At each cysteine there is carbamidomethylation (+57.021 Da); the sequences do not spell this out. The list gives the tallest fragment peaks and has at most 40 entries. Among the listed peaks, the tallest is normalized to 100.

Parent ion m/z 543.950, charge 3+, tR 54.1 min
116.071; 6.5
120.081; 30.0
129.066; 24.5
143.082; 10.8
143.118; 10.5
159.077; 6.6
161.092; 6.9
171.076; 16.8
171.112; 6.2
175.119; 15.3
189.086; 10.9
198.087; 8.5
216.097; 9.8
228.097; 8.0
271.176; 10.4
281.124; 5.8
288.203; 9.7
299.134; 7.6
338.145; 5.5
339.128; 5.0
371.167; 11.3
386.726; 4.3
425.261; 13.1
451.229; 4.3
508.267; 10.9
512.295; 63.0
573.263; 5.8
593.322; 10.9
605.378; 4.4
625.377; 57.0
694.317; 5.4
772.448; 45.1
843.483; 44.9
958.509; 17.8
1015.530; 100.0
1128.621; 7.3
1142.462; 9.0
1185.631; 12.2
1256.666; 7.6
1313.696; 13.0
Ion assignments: 175.119 -> y1 +R; 288.203 -> y2 +I; 425.261 -> y3 +H; 512.295 -> y4 +S; 625.377 -> y5 +L; 772.448 -> y6 +F; 386.726 -> y6(2+); 843.483 -> y7 +A; 958.509 -> y8 +N[Deamidated]; 1015.530 -> y9 +G; 508.267 -> y9(2+); 1128.621 -> y10 +L; 1185.631 -> y11 +G; 593.322 -> y11(2+); 1256.666 -> y12 +A; 1313.696 -> y13 +G; 129.066 -> b2 +GA; 216.097 -> b3 +S; 271.176 -> y2-NH3; 198.087 -> b3-H2O; 299.134 -> b4-H2O; 143.118 -> int GL-CO; 159.077 -> int AS; 161.092 -> int ST-CO; 171.076 -> int ST-H2O; 171.112 -> int GL; 189.086 -> int ST; 120.081 -> Imm-F
Match: GASTGAGLGN[Deamidated]AFLSHIR
Confidence: confident
Competing matches: none
Explained intensity: 88% | Cleavages seen: 15 of 16 | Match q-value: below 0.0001 | Protein match: Obg-like ATPase 1 (SMACR_04940, A0A8S8ZFH1) | Residues: 305-321 | Precursor neutral mass: 1628.828 Da

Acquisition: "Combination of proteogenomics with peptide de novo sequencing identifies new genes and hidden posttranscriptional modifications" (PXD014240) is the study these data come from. Species: Sordaria macrospora. Conditions of this sample: strain: R19027 (wild type); genotype: wild type; genome: PRJNA391581; material: mycelium; time: 7 days; medium: BMM liquid medium; method: trypsin digestion, pH 8. Digestion: trypsin.